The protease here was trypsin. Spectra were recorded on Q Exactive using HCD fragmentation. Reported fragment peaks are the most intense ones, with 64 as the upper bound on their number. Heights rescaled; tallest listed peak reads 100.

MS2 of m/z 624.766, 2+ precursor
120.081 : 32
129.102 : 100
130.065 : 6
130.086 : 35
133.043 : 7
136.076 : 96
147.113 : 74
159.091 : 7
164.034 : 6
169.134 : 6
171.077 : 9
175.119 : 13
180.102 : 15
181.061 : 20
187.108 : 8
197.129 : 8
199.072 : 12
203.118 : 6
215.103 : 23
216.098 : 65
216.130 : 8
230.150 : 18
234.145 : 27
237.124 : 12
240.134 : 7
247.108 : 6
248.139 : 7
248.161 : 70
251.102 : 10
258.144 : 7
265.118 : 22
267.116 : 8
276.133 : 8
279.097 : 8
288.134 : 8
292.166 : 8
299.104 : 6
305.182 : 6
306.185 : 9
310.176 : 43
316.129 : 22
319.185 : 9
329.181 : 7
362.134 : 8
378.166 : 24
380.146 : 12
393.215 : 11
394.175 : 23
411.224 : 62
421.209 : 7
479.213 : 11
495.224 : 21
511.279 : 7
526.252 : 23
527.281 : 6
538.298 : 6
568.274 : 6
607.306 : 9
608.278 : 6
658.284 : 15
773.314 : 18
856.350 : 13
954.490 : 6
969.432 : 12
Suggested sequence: SQLM(+15.99)DYTC(+57.02)SK (almost certain)
Mods: oxidation on M4 and carbamidomethylation on C8 | Chemical formula: C50H81N13O20S2 | Calculated mass: 1247.5162 Da | Intensity explained: 46% | Bonds covered: 8 of 9 | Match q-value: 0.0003 | Measured neutral mass: 1247.517 Da | Order not shown by the fragments: S1-Q2
Peaks accounted for: 129.102 is y(1)-H2O | 130.086 is y(1)-NH3 | 133.043 is C(cam) immonium | 136.076 is Y immonium | 147.113 is y(1) | 199.072 is b(2)-NH3 | 216.098 is b(2) | 234.145 is y(2) | 329.181 is b(3) | 362.134 is internal-DYT-H2O | 380.146 is internal-DYT | 394.175 is y(3) | 495.224 is y(4) | 658.284 is y(5) | 773.314 is y(6) | 856.350 is y(7)-CH4SO | 969.432 is y(8)-CH4SO